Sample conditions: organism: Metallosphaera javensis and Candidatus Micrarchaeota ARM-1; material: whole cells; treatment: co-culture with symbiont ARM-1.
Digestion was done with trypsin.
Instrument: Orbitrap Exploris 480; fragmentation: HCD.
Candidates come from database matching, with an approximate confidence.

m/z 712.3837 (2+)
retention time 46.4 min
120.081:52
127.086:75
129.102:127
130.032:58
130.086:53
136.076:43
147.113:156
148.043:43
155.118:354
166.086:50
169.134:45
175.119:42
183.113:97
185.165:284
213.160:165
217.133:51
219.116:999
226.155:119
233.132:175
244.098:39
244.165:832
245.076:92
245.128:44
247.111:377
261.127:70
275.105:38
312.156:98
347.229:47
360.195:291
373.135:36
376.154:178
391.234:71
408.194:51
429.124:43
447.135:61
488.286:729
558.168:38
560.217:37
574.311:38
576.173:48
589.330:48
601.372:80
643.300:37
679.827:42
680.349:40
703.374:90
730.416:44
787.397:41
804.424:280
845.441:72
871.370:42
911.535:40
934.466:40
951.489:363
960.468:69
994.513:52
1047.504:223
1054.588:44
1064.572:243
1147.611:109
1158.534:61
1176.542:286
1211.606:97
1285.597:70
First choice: LVM[+15.9949]LFTNNQSIK (secure)
Modifications: oxidation on M3; Chemical formula: C63H106N16O19S; Calculated mass: 1422.7541 Da; Error: -0.9 ppm; Matched intensity: 29%; Backbone bonds with an ion: 8 of 11; Observed mass: 1422.753 Da; Order not fixed by the main ion series: L1-V2, N8-Q9, S10-I11
Fragment annotation:
Imm-F 120.081
y_1-H2O 129.102
y_1-NH3 130.086
y_1 147.113
a_2 185.165
b_2 213.160
y_3 347.229
b_3 360.195
internal-M[+15.9949]LF 408.194
y_5 589.330
y_6 703.374
y_7-NH3 787.397
y_7 804.424
y_8-NH3 934.466
y_8 951.489
y_9 1064.572
y_10-CH4SO 1147.611
y_10 1211.606